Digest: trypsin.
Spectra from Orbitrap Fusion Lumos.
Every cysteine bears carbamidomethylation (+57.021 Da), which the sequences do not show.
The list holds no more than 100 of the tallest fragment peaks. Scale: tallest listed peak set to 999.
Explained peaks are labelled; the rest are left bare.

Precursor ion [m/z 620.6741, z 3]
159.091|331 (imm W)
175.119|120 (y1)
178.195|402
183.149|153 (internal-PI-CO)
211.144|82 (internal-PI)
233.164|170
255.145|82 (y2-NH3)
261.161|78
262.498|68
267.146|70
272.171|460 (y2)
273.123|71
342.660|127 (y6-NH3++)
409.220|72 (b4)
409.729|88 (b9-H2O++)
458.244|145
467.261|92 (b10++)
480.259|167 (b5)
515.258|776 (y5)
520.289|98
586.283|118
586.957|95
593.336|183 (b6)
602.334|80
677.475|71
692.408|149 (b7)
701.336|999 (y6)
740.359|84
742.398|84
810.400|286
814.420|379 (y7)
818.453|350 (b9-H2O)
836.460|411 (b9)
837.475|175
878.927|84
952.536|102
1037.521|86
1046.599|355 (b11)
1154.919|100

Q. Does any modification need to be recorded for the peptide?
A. Negative.

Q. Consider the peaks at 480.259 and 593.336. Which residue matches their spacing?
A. The match is leucine or isoleucine (L/I): gap 113.077, residue mass 113.084.

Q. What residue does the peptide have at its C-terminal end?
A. It is arginine (R).

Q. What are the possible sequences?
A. ASLHALVGSPIIWGGEPR
Conf.: 99%

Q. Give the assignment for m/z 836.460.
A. The peak at m/z 836.460 belongs to b9, i.e. the first 9 residues (ASLHALVGS), charge 1+.